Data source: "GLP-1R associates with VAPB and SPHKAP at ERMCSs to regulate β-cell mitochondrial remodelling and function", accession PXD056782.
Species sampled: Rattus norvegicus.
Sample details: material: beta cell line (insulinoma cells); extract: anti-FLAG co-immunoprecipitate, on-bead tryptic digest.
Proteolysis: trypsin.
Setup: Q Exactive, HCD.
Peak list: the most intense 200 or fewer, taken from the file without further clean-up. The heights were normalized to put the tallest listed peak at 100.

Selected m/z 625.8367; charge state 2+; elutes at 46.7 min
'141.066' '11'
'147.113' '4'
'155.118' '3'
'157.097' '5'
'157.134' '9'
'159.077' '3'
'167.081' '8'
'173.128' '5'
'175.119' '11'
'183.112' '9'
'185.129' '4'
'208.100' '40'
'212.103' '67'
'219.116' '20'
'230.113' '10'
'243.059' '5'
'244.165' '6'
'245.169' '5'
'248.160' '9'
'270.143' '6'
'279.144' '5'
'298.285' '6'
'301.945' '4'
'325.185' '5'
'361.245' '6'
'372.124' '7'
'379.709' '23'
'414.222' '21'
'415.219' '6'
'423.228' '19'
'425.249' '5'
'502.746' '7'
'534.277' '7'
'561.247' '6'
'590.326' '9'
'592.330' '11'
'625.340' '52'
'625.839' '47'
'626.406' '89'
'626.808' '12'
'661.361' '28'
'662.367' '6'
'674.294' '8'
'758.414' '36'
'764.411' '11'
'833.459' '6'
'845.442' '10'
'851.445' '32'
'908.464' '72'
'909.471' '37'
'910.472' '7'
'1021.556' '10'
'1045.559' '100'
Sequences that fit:
1. GTALGSTASGSITK, 90%
Modifications: none | Calculated mass: 1249.6514 Da | Bonds covered: 9 of 13 | Source protein: Nuclear receptor co-repressor 2 (Ncor2, A0A0G2JU91) | Position in protein: 1208-1221 | Neutral mass: 1249.659 Da
Fragment assignments: 141.066 -> b2-H2O, 147.113 -> y1, 159.077 -> b2, 212.103 -> b3-H2O, 230.113 -> b3, 248.160 -> y2, 325.185 -> b4-H2O, 361.245 -> y3, 592.330 -> y6, 764.411 -> y8, 851.445 -> y9, 908.464 -> y10, 909.471 -> y10 iso1, 910.472 -> y10 iso2, 1021.556 -> y11